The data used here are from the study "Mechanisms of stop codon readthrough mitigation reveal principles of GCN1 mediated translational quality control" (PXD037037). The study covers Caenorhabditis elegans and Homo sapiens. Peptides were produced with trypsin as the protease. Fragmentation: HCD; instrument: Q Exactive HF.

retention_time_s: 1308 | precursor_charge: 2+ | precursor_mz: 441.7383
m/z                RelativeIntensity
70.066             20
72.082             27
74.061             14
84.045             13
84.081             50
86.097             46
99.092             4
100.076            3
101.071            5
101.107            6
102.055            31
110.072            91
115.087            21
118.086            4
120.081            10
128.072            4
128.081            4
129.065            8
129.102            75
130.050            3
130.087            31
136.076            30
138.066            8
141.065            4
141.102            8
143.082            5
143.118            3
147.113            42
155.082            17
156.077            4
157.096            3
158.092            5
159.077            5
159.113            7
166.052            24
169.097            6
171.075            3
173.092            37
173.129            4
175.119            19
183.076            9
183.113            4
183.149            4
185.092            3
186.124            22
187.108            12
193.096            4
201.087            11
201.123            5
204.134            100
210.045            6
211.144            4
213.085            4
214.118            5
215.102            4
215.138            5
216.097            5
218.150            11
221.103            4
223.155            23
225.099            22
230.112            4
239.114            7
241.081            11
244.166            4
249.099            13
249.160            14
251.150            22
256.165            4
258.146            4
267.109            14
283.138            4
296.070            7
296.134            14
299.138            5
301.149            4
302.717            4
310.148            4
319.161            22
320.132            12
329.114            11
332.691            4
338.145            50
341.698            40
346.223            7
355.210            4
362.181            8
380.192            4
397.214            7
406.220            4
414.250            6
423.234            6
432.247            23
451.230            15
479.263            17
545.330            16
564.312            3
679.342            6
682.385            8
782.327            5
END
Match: AEHILDGK
Match confidence: 99%
PTMs: none; Molecular formula: C38H63N11O13; Matched intensity: 65%; Species: Caenorhabditis elegans
Assigned peaks:
ion	m/z
immonium E-H2O	84.045
immonium K-NH3	84.081
immonium L/I	86.097
immonium K	101.107
immonium E	102.055
immonium H	110.072
y1-H2O	129.102
y1-NH3	130.087
y1	147.113
a2	173.092
b2-H2O	183.076
y2-H2O	186.124
y2-NH3	187.108
b2	201.087
y2	204.134
int(HI-CO)	223.155
int(EH-CO)	239.114
int(EH-H2O)	249.099
int(HI)	251.150
int(EH)	267.109
y3-H2O	301.149
a3	310.148
y3	319.161
b3-H2O	320.132
y6-H2O++	332.691
b3	338.145
y6++	341.698
int(EHI-H2O)	362.181
int(EHI)	380.192
y7-H2O++	397.214
y7++	406.220
a4	423.234
y4	432.247
b4	451.230
int(HILD)	479.263
y5	545.330
b5	564.312
b6	679.342
y6	682.385